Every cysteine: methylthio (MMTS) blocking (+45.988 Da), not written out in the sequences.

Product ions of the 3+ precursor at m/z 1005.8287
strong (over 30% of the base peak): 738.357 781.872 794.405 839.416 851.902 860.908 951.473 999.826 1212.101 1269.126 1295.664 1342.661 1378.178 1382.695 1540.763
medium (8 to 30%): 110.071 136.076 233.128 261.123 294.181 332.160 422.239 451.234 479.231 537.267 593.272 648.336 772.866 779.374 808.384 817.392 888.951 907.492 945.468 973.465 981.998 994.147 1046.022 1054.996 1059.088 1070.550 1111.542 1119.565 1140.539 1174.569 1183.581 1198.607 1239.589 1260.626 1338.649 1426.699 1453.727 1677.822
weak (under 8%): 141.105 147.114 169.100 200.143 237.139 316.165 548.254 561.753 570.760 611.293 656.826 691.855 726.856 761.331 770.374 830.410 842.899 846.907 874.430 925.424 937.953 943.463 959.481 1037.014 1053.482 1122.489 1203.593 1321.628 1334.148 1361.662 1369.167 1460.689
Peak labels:
| m/z | ion |
|---|---|
| 147.114 | y(1) +K |
| 294.181 | y(2) +F |
| 422.239 | y(3) +Q |
| 537.267 | y(4) +D |
| 794.405 | y(7) +GSI |
| 907.492 | y(8) +I |
| 1070.550 | y(9) +Y |
| 1198.607 | y(11) +GA |
| 1295.664 | y(12) +P |
| 648.336 | y(12)(2+) |
| 1382.695 | y(13) +S |
| 691.855 | y(13)(2+) |
| 1453.727 | y(14) +A |
| 1540.763 | y(15) +S |
| 1677.822 | y(16) +H |
| 839.416 | y(16)(2+) |
| 888.951 | y(17)(2+) +V |
| 981.998 | y(19)(2+) +SV |
| 1046.022 | y(20)(2+) +Q |
| 1119.565 | y(21)(2+) +F |
| 1212.101 | y(23)(2+) +GQ |
| 1269.126 | y(24)(2+) +N |
| 1342.661 | y(25)(2+) +F |
| 1378.178 | y(26)(2+) +A |
| 1426.699 | y(27)(2+) +P |
| 951.473 | y(27)(3+) |
| 261.123 | b(2) +YP |
| 332.160 | b(3) +A |
| 479.231 | b(4) +F |
| 593.272 | b(5) +N |
| 925.424 | b(8) +GQF |
| 1053.482 | b(9) +Q |
| 1239.589 | b(11) +SV |
| 1338.649 | b(12) +V |
| 738.357 | b(13)(2+) +H |
| 781.872 | b(14)(2+) +S |
| 817.392 | b(15)(2+) +A |
| 860.908 | b(16)(2+) +S |
| 937.953 | b(18)(2+) +PG |
| 973.465 | b(19)(2+) +A |
| 1054.996 | b(20)(2+) +Y |
| 1111.542 | b(21)(2+) +I |
| 1361.662 | b(26)(2+) |
| 830.410 | y(16)-H2O(2+) |
| 1037.014 | y(20)-H2O(2+) |
| 1203.593 | y(23)-NH3(2+) |
| 1260.626 | y(24)-NH3(2+) |
| 1334.148 | y(25)-NH3(2+) |
| 1369.167 | y(26)-H2O(2+) |
| 761.331 | b(7)-NH3 |
| 1122.489 | b(10)-H2O |
| 1321.628 | b(12)-NH3 |
| 772.866 | b(14)-H2O(2+) |
| 808.384 | b(15)-H2O(2+) |
| 851.902 | b(16)-H2O(2+) |
| 1174.569 | b(23)-H2O(2+) |
| 233.128 | a(2) |
| 451.234 | a(4) |
| 999.826 | p-H2O(3+) |
| 316.165 | PAF internal |
| 110.071 | H immonium |
| 136.076 | Y immonium |
Peptide: YPAFNGQFQSVVHSASPGAYIGSIDQFK [99%]
Modifications: none
Calculated monoisotopic mass: 3014.4563 Da
Precursor mass error: +2.7 ppm
Matched intensity: 90%
Backbone bonds with an ion: 23 of 27
Neutral mass: 3014.464 Da

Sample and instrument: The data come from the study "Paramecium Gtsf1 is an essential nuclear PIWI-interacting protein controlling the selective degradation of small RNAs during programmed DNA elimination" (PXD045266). The specimen is from Paramecium triaurelia. Recorded for this sample: strain: 51; material: whole cells; time: about 1.5 h before onset of autogamy; extract: anti-FLAG immunoprecipitation. Digestion was done with trypsin. Instrument for these spectra: LTQ Orbitrap Elite.